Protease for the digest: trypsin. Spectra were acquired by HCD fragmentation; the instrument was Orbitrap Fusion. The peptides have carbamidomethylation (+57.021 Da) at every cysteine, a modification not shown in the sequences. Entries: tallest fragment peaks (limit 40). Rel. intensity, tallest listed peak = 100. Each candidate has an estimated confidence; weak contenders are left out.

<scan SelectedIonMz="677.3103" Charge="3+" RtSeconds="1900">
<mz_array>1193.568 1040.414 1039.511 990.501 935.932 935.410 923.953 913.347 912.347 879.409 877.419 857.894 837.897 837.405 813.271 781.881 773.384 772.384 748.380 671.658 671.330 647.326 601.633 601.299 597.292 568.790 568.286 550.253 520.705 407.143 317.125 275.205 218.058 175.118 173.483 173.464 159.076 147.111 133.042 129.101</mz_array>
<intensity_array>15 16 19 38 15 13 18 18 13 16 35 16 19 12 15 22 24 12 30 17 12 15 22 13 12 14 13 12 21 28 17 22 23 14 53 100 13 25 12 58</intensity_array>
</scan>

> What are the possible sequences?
{"CGVEDHDVQLETEENKK": 0.99}

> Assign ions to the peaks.
147.11 y(1), 275.21 y(2), 647.33 y(5), 748.38 y(6), 877.42 y(7), 990.50 y(8), 218.06 b(2), 317.13 b(3), 813.27 b(7), 407.14 b(7)++, 912.35 b(8), 1040.41 b(9), 520.71 b(9)++, 129.10 y(1)-H2O, 133.04 a(1)

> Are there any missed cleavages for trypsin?
1 (after K16).

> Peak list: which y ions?
y1, y2, y5, y6, y7 and y8.

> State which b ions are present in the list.
b2, b3, b7, b8 and b9.

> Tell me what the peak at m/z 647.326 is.
Peak m/z 647.326 -> y(5): the last 5 residues (EENKK), charge 1+.